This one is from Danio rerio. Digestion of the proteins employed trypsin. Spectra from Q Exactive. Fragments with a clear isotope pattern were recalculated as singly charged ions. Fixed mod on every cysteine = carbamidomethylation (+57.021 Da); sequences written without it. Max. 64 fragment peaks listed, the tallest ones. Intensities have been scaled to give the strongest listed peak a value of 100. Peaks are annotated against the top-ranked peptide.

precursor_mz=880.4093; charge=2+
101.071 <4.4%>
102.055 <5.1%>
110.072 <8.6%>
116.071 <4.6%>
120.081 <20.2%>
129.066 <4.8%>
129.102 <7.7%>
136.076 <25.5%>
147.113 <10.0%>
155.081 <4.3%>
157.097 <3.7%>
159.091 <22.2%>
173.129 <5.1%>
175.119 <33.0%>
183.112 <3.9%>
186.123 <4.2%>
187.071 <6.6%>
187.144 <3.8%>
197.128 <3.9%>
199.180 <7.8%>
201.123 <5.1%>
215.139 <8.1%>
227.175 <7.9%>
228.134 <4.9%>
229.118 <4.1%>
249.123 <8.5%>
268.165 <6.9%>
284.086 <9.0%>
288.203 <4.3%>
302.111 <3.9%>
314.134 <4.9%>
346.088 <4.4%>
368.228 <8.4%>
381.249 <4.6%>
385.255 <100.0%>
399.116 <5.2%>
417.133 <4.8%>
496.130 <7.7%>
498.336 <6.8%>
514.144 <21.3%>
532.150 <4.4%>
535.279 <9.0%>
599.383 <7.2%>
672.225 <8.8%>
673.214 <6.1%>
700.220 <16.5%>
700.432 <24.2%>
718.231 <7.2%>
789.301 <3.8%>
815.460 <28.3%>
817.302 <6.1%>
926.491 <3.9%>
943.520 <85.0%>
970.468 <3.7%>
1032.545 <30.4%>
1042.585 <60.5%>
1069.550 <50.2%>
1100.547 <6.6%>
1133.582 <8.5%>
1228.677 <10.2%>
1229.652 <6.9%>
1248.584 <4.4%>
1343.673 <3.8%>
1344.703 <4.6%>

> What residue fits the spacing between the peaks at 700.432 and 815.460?
Between the peaks lies a gap of 115.028, matching aspartate (D), for which the residue mass is 115.027.

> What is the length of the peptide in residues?
15 residues.

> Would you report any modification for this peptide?
Modifications to report: none.

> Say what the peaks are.
101.071	imm. Q
102.055	a1
159.091	imm. W
175.119	y1
187.071	b2
187.144	internal TI-CO
197.128	internal TI-H2O
215.139	internal TI
228.134	internal VQ
284.086	b3-H2O
288.203	y2
302.111	internal DW
346.088	internal DDD
368.228	y3-NH3
385.255	y3
399.116	b4-H2O
498.336	y4
514.144	b5-H2O
532.150	b5
599.383	y5
700.220	b6-H2O
700.432	y6
718.231	b6
789.301	a7
815.460	y7
817.302	b7
926.491	y8-NH3
943.520	y8
1042.585	y9
1228.677	y10
1343.673	y11

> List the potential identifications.
1) EGDDDWVQDTTIPLR: firm, 99%

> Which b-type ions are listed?
b2, b5, b6 and b7.

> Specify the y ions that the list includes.
y1, y2, y3, y4, y5, y6, y7, y8, y9, y10 and y11.

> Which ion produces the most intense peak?
The peak at m/z 385.255 comes from y3, that is, the last 3 residues (PLR), charge 1+.